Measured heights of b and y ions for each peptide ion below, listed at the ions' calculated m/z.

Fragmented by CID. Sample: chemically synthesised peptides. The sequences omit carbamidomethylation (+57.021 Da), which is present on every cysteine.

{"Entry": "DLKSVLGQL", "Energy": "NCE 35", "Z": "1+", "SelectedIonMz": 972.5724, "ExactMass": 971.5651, "peakList": [[317.182, 14, "y3"], [357.213, 63, "b3"], [430.266, 59, "y4"], [444.245, 73, "b4"], [529.334, 50, "y5"], [543.314, 270, "b5"], [616.366, 132, "y6"], [656.398, 733, "b6"], [713.419, 269, "b7"], [744.461, 310, "y7"], [841.478, 999, "b8"], [857.545, 453, "y8"]]}

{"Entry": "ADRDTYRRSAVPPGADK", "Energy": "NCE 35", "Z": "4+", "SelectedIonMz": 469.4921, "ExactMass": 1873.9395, "peakList": [[147.113, 35, "y1"], [167.092, 2, "y3++"], [172.090, 2, "b3++"], [187.071, 17, "b2"], [244.129, 22, "y5++"], [262.140, 18, "y2"], [280.127, 1, "b5++"], [292.656, 23, "y6++"], [293.475, 7, "b7+++"], [333.177, 9, "y3"], [333.186, 9, "y10+++"], [342.190, 41, "y7++"], [343.172, 14, "b3"], [345.509, 13, "b8+++"], [361.659, 27, "b6++"], [374.520, 11, "b9+++"], [377.708, 2, "y8++"], [385.219, 9, "y11+++"], [390.198, 30, "y4"], [398.199, 169, "b10+++"], [421.224, 7, "y9++"], [439.574, 52, "y12+++"], [458.199, 341, "b4"], [463.573, 42, "b12+++"], [473.256, 10, "y13+++"], [487.251, 56, "y5"], [495.923, 20, "b13+++"], [499.275, 11, "y10++"], [511.599, 18, "y14+++"], [514.931, 180, "b14+++"], [538.610, 88, "b15+++"], [559.247, 38, "b5"], [576.952, 999, "b16+++"], [577.325, 999, "y11++"], [584.304, 58, "y6"], [596.794, 199, "b10++"], [646.329, 42, "b11++"], [683.372, 28, "y7"], [694.855, 10, "b12++"], [722.310, 8, "b6"], [743.381, 4, "b13++"], [754.409, 10, "y8"], [771.892, 24, "b14++"], [807.411, 4, "b15++"], [841.441, 5, "y9"], [844.945, 1, "y15++"], [878.411, 2, "b7"], [902.458, 2, "y16++"], [997.543, 1, "y10"], [1034.513, 1, "b8"]]}

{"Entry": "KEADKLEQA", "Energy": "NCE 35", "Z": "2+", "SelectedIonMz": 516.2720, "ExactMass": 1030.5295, "peakList": [[218.114, 35, "y2"], [258.145, 19, "b2"], [329.182, 32, "b3"], [343.198, 14, "b6++"], [347.156, 4, "y3"], [352.185, 6, "y6++"], [407.719, 42, "b7++"], [444.209, 27, "b4"], [452.225, 20, "y8++"], [460.240, 25, "y4"], [471.748, 999, "b8++"], [572.304, 11, "b5"], [588.335, 7, "y5"], [685.388, 16, "b6"], [703.362, 37, "y6"], [774.399, 44, "y7"], [814.430, 70, "b7"], [903.442, 50, "y8"], [942.489, 17, "b8"]]}

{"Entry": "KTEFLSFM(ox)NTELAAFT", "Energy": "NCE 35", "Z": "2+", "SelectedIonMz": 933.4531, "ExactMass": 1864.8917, "peakList": [[267.134, 8, "y2"], [338.171, 14, "y3"], [359.193, 12, "b3"], [409.208, 25, "y4"], [506.261, 54, "b4"], [522.292, 17, "y5"], [557.766, 2, "b9++"], [608.289, 5, "b10++"], [619.345, 204, "b5"], [651.335, 17, "y6"], [672.811, 10, "b11++"], [706.377, 80, "b6"], [729.353, 41, "b12++"], [752.383, 35, "y7"], [764.871, 152, "b13++"], [800.390, 631, "b14++"], [853.445, 90, "b7"], [866.425, 107, "y8"], [873.924, 999, "b15++"], [1000.481, 48, "b8"], [1013.461, 32, "y9"], [1114.524, 35, "b9"], [1160.529, 37, "y10"], [1215.571, 38, "b10"], [1247.561, 68, "y11"], [1344.614, 68, "b11"], [1360.645, 20, "y12"], [1457.698, 109, "b12"], [1507.714, 12, "y13"], [1528.735, 185, "b13"], [1599.772, 174, "b14"], [1636.756, 4, "y14"], [1746.841, 1, "b15"]]}

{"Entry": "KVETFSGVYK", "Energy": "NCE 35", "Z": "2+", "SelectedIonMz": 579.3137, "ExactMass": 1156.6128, "peakList": [[228.171, 59, "b2"], [277.153, 5, "y5++"], [303.168, 6, "b5++"], [310.176, 193, "y2"], [357.213, 72, "b3"], [375.195, 9, "b7++"], [401.211, 9, "y7++"], [409.245, 12, "y3"], [458.261, 65, "b4"], [465.732, 68, "y8++"], [466.266, 68, "y4"], [506.261, 164, "b9++"], [515.266, 228, "y9++"], [553.298, 381, "y5"], [605.329, 46, "b5"], [692.361, 29, "b6"], [700.366, 157, "y6"], [749.383, 28, "b7"], [801.414, 325, "y7"], [848.451, 237, "b8"], [930.457, 999, "y8"], [1011.515, 305, "b9"], [1029.525, 927, "y9"]]}

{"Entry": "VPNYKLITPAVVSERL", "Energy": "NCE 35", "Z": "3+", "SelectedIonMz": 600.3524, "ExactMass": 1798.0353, "peakList": [[197.128, 15, "b2"], [209.126, 1, "y3++"], [288.203, 42, "y2"], [301.668, 1, "b5++"], [302.177, 37, "y5++"], [311.171, 5, "b3"], [351.711, 33, "y6++"], [358.211, 4, "b6++"], [414.753, 17, "b7++"], [417.246, 120, "y3"], [435.756, 999, "y8++"], [465.276, 85, "b8++"], [474.235, 29, "b4"], [486.280, 165, "y9++"], [504.278, 658, "y4"], [513.803, 26, "b9++"], [542.822, 58, "y10++"], [549.321, 234, "b10++"], [603.346, 59, "y5"], [648.390, 224, "b12++"], [663.411, 35, "y12++"], [691.906, 75, "b13++"], [702.414, 349, "y6"], [715.414, 32, "b6"], [744.943, 12, "y13++"], [756.427, 17, "b14++"], [773.452, 119, "y7"], [801.964, 223, "y14++"], [828.498, 144, "b7"], [834.478, 53, "b15++"], [850.491, 114, "y15++"], [870.504, 284, "y8"], [929.545, 439, "b8"], [971.552, 37, "y9"], [1026.598, 1, "b9"], [1084.636, 16, "y10"], [1097.635, 69, "b10"], [1196.704, 35, "b11"], [1197.720, 26, "y11"], [1295.772, 1, "b12"]]}

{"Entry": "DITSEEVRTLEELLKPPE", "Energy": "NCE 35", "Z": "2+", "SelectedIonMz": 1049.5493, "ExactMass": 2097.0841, "peakList": [[330.166, 2, "b3"], [342.166, 508, "y3"], [417.198, 2, "b4"], [470.261, 66, "y4"], [516.254, 9, "b9++"], [534.303, 2, "y9++"], [546.241, 4, "b5"], [572.796, 11, "b10++"], [583.345, 13, "y5"], [637.317, 48, "b11++"], [675.283, 18, "b6"], [696.429, 25, "y6"], [701.838, 252, "b12++"], [712.411, 13, "y12++"], [758.380, 109, "b13++"], [774.352, 20, "b7"], [776.933, 18, "y13++"], [814.923, 62, "b14++"], [825.472, 21, "y7"], [841.454, 10, "y14++"], [927.496, 318, "b16++"], [930.453, 52, "b8"], [935.494, 22, "y16++"], [954.514, 18, "y8"], [976.023, 20, "b17++"], [992.036, 111, "y17++"], [1031.500, 87, "b9"], [1067.598, 4, "y9"], [1144.584, 64, "b10"], [1168.646, 10, "y10"], [1273.627, 85, "b11"], [1324.747, 10, "y11"], [1402.670, 131, "b12"], [1423.816, 9, "y12"], [1515.754, 119, "b13"], [1552.858, 3, "y13"], [1628.838, 291, "b14"], [1756.933, 999, "b15"], [1768.933, 1, "y15"], [1853.985, 1, "b16"], [1869.980, 1, "y16"]]}

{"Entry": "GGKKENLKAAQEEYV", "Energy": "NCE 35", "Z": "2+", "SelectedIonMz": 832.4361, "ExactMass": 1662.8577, "peakList": [[243.145, 1, "b3"], [281.150, 29, "y2"], [364.208, 1, "b7++"], [371.240, 27, "b4"], [410.192, 11, "y3"], [428.256, 2, "b8++"], [463.775, 6, "b9++"], [469.235, 9, "y8++"], [499.293, 13, "b10++"], [500.283, 38, "b5"], [539.235, 11, "y4"], [563.322, 21, "b11++"], [614.326, 49, "b6"], [627.844, 121, "b12++"], [647.320, 4, "y11++"], [667.293, 49, "y5"], [692.365, 340, "b13++"], [711.367, 74, "y12++"], [727.410, 174, "b7"], [738.330, 23, "y6"], [773.897, 999, "b14++"], [775.415, 56, "y13++"], [803.925, 19, "y14++"], [809.368, 66, "y7"], [855.505, 152, "b8"], [926.542, 123, "b9"], [937.463, 120, "y8"], [997.579, 138, "b10"], [1050.547, 45, "y9"], [1125.637, 108, "b11"], [1164.589, 64, "y10"], [1254.680, 67, "b12"], [1293.632, 96, "y11"], [1383.723, 31, "b13"], [1421.727, 25, "y12"], [1546.786, 1, "b14"]]}

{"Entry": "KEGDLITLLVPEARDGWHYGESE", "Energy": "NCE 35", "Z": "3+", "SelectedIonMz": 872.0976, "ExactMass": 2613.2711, "peakList": [[258.145, 18, "b2"], [272.142, 7, "b5++"], [315.166, 10, "b3"], [361.143, 9, "y6++"], [364.135, 7, "y3"], [379.208, 20, "b7++"], [421.157, 19, "y4"], [430.193, 99, "b4"], [435.750, 50, "b8++"], [454.183, 40, "y7++"], [492.292, 27, "b9++"], [540.207, 31, "y9++"], [541.826, 42, "b10++"], [543.277, 84, "b5"], [584.220, 184, "y5"], [590.353, 42, "b11++"], [618.257, 73, "y10++"], [653.776, 381, "y11++"], [654.874, 114, "b12++"], [656.361, 203, "b6"], [690.393, 53, "b13++"], [718.297, 39, "y12++"], [721.279, 236, "y6"], [757.409, 203, "b7"], [766.824, 746, "y13++"], [768.443, 172, "b14++"], [816.358, 438, "y14++"], [825.957, 217, "b15++"], [854.467, 544, "b16++"], [907.358, 69, "y7"], [929.442, 139, "y16++"], [947.507, 212, "b17++"], [964.380, 170, "y8"], [979.966, 518, "y17++"], [983.577, 231, "b9"], [1016.037, 415, "b18++"], [1036.508, 233, "y18++"], [1079.406, 55, "y9"], [1082.646, 395, "b10"], [1093.050, 275, "y19++"], [1097.568, 286, "b19++"], [1126.079, 125, "b20++"], [1150.563, 100, "y20++"], [1179.074, 999, "y21++"], [1179.698, 766, "b11"], [1190.600, 123, "b21++"], [1234.116, 230, "b22++"], [1235.508, 237, "y10"], [1243.595, 859, "y22++"], [1306.545, 49, "y11"], [1308.741, 107, "b12"], [1379.778, 31, "b13"], [1435.587, 14, "y12"], [1532.640, 445, "y13"], [1535.879, 4, "b14"], [1631.708, 62, "y14"], [1650.906, 9, "b15"], [1744.792, 17, "y15"], [1958.924, 3, "y17"]]}

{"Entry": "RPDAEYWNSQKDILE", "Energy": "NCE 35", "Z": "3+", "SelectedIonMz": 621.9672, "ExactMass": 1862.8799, "peakList": [[185.098, 1, "b3++"], [220.616, 1, "b4++"], [254.161, 3, "b2"], [261.145, 49, "y2"], [285.138, 1, "b5++"], [309.179, 1, "y5++"], [366.669, 2, "b6++"], [369.188, 2, "b3"], [373.208, 2, "y6++"], [374.229, 3, "y3"], [416.724, 4, "y7++"], [440.225, 2, "b4"], [459.709, 16, "b7++"], [473.746, 4, "y8++"], [489.255, 6, "y4"], [516.730, 33, "b8++"], [560.246, 22, "b9++"], [569.268, 9, "b5"], [617.350, 1, "y5"], [648.317, 4, "y10++"], [688.323, 13, "b11++"], [732.331, 18, "b6"], [745.837, 51, "b12++"], [748.357, 3, "y12++"], [802.379, 587, "b13++"], [805.870, 3, "y13++"], [832.441, 15, "y7"], [854.397, 2, "y14++"], [858.921, 999, "b14++"], [918.410, 10, "b7"], [946.484, 8, "y8"], [1032.453, 6, "b8"], [1119.485, 1, "b9"], [1132.563, 1, "y9"], [1247.544, 4, "b10"], [1375.639, 1, "b11"]]}

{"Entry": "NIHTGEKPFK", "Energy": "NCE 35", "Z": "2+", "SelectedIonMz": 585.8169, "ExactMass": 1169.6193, "peakList": [[228.134, 29, "b2"], [262.135, 6, "b5++"], [294.181, 31, "y2"], [353.200, 4, "y6++"], [365.193, 155, "b3"], [390.704, 7, "b7++"], [391.234, 209, "y3"], [403.724, 7, "y7++"], [439.230, 31, "b8++"], [466.241, 104, "b4"], [472.253, 999, "y8++"], [519.329, 247, "y4"], [523.262, 42, "b5"], [528.795, 76, "y9++"], [648.372, 27, "y5"], [652.305, 184, "b6"], [705.393, 259, "y6"], [780.400, 142, "b7"], [806.441, 470, "y7"], [877.453, 11, "b8"], [943.500, 293, "y8"], [1024.521, 64, "b9"], [1056.584, 1, "y9"]]}

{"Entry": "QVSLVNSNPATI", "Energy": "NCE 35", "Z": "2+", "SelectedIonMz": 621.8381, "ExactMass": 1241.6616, "peakList": [[228.134, 37, "b2"], [233.150, 186, "y2"], [304.187, 12, "y3"], [315.166, 34, "b3"], [401.239, 867, "y4"], [428.250, 77, "b4"], [515.282, 250, "y5"], [527.319, 756, "b5"], [602.314, 148, "y6"], [641.362, 104, "b6"], [716.357, 762, "y7"], [728.394, 121, "b7"], [815.426, 64, "y8"], [842.437, 999, "b8"], [928.510, 51, "y9"], [939.489, 32, "b9"], [1010.527, 586, "b10"], [1015.542, 37, "y10"], [1111.574, 91, "b11"]]}

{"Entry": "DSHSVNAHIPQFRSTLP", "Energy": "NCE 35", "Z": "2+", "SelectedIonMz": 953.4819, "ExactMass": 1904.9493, "peakList": [[424.686, 3, "b8++"], [473.261, 6, "y8++"], [481.228, 6, "b9++"], [526.226, 13, "b5"], [573.336, 39, "y5"], [640.269, 10, "b6"], [667.318, 6, "b12++"], [711.306, 56, "b7"], [720.404, 19, "y6"], [740.407, 4, "y13++"], [783.923, 25, "y14++"], [788.884, 22, "b14++"], [839.408, 39, "b15++"], [848.365, 244, "b8"], [848.462, 244, "y7"], [852.452, 91, "y15++"], [895.950, 999, "b16++"], [895.968, 999, "y16++"], [945.515, 429, "y8"], [961.449, 129, "b9"], [1058.501, 83, "b10"], [1058.599, 83, "y9"], [1186.560, 20, "b11"], [1195.658, 83, "y10"], [1266.695, 40, "y11"], [1333.628, 32, "b12"], [1380.738, 56, "y12"], [1479.807, 13, "y13"], [1489.729, 2, "b13"], [1566.839, 21, "y14"]]}